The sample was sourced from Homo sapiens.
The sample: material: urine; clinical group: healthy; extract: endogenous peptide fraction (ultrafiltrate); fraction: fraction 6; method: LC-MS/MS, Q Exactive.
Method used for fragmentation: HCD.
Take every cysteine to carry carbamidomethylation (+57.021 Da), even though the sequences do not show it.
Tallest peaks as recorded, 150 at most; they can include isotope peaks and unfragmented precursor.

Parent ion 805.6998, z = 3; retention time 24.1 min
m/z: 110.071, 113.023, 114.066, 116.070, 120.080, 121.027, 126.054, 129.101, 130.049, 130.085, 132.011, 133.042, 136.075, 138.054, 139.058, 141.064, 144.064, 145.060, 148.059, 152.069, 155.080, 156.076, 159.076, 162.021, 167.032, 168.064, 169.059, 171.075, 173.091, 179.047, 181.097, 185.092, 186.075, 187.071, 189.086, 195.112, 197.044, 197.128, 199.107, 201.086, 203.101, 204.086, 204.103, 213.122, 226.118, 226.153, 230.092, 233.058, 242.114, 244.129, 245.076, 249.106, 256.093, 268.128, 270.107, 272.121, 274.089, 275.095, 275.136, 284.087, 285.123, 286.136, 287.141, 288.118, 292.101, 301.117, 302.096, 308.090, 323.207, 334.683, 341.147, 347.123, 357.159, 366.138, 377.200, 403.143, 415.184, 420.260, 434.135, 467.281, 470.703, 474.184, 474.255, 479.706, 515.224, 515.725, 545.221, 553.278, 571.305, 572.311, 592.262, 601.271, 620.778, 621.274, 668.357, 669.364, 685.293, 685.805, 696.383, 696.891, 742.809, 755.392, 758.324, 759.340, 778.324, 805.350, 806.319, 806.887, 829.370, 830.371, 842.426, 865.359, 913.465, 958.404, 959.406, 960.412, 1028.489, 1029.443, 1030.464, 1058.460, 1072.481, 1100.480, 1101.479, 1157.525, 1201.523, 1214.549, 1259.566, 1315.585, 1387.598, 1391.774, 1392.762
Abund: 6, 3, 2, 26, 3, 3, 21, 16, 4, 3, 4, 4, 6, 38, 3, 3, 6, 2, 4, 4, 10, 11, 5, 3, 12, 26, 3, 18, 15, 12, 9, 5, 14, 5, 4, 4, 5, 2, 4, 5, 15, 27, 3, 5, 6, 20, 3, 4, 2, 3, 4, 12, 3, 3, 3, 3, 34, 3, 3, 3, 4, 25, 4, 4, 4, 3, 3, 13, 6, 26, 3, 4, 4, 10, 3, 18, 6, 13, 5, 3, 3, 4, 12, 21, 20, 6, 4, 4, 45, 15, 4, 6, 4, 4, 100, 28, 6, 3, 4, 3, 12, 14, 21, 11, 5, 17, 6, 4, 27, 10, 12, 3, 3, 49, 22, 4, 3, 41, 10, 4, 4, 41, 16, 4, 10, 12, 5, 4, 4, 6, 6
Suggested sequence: [Acetyl]-SDEREVAEAATGEDASSPPPKTE
Reliability: near certain, 99%
PTMs: acetylation on the N-terminus; Calculated monoisotopic mass: 2414.0721 Da; Precursor mass error: +2.3 ppm; Bonds covered: 19 of 22; Source protein: Synaptic vesicle membrane protein VAT-1 homolog (VAT1, Q99536); Location: 2-24; Protein's organism: Homo sapiens; Neutral mass: 2414.078 Da; Order not shown by the fragments: E3-V6
Assigned peaks: 130.049: b1 | 141.064: internal-TG-H2O | 148.059: y1 | 155.080: internal-AT-H2O | 159.076: internal-TG | 169.059: internal-GE-H2O | 173.091: internal-AT | 185.092: internal-SP | 187.071: internal-GE | 195.112: internal-PP | 201.086: internal-AE | 226.118: internal-AAT-H2O | 226.153: internal-PK | 244.129: internal-AAT | 245.076: b2 | 249.106: y2 | 270.107: internal-TGE-H2O | 272.121: internal-AEA | 284.087: internal-GED-H2O | 288.118: internal-TGE | 302.096: internal-GED | 323.207: internal-PPK | 334.683: y6++ | 377.200: y3 | 403.143: internal-TGED | 415.184: b7++ | 420.260: internal-PPPK | 470.703: b8-H2O++ | 474.255: y4 | 479.706: b8++ | 515.224: b9++ | 515.725: b9++ 13C | 571.305: y5 | 572.311: y5 13C | 592.262: b11-H2O++ | 601.271: b11++ | 620.778: b12-H2O++ | 621.274: b12-H2O++ 13C | 668.357: y6 | 669.364: y6 13C | 685.293: b13-H2O++ | 742.809: b14-H2O++ | 755.392: y7 | 758.324: b6 | 778.324: b15-H2O++ | 829.370: b7 | 830.371: b7 13C | 842.426: y8 | 865.359: b17-H2O++ | 913.465: y9 | 958.404: b8 | 959.406: b8 13C | 960.412: b8 13C2 | 1028.489: y10 | 1029.443: b9 | 1072.481: a10 | 1100.480: b10 | 1101.479: b10 13C | 1157.525: y11 | 1201.523: b11 | 1214.549: y12 | 1315.585: y13 | 1387.598: b13